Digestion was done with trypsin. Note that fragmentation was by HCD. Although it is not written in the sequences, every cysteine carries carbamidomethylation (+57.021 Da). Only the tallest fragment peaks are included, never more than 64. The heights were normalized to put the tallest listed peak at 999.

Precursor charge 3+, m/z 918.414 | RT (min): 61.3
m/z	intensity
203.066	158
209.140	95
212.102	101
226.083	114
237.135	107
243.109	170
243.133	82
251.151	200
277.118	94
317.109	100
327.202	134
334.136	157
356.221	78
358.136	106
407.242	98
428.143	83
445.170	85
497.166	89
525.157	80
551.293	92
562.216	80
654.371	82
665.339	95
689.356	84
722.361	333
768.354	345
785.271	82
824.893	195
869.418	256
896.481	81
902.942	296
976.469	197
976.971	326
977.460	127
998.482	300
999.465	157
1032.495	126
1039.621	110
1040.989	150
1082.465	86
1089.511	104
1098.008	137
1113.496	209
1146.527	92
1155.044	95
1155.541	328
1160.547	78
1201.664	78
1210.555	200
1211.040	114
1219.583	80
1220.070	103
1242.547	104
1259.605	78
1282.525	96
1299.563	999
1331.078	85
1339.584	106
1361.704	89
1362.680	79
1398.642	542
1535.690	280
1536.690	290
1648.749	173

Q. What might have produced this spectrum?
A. SDNQNNEFGVLHVGEDEFGNTFQR
Estimated probability: 99%

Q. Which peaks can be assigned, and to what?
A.
- 551.293: y4
- 665.339: y5
- 722.361: y6
- 869.418: y7
- 998.482: y8
- 1113.496: y9
- 1242.547: y10
- 1299.563: y11
- 1398.642: y12
- 1535.690: y13
- 768.354: y13²⁺
- 1648.749: y14
- 824.893: y14²⁺
- 902.942: y16²⁺
- 976.469: y17²⁺
- 1040.989: y18²⁺
- 1098.008: y19²⁺
- 1155.044: y20²⁺
- 203.066: b2
- 317.109: b3
- 445.170: b4
- 1282.525: y11-NH3
- 1032.495: y18-NH3²⁺
- 1089.511: y19-NH3²⁺
- 1146.527: y20-NH3²⁺
- 1210.555: y21-NH3²⁺
- 428.143: b4-NH3
- 785.271: b7-NH3
- 209.140: int(HV-CO)
- 237.135: int(HV)
- 243.109: int(NQ)
- 251.151: int(LH)
- 277.118: int(EF)
- 358.136: int(DNQ)
- 407.242: int(GVLH)
- 976.971: y17²⁺ 13C
- 1536.690: y13 13C

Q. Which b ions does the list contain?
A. b2, b3 and b4.

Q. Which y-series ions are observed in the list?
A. y4, y5, y6, y7, y8, y9, y10, y11, y12, y13, y14, y16, y17, y18, y19 and y20.

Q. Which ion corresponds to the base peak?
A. m/z 1299.563 is assigned as y11, that is, the last 11 residues (GEDEFGNTFQR), charge 1+.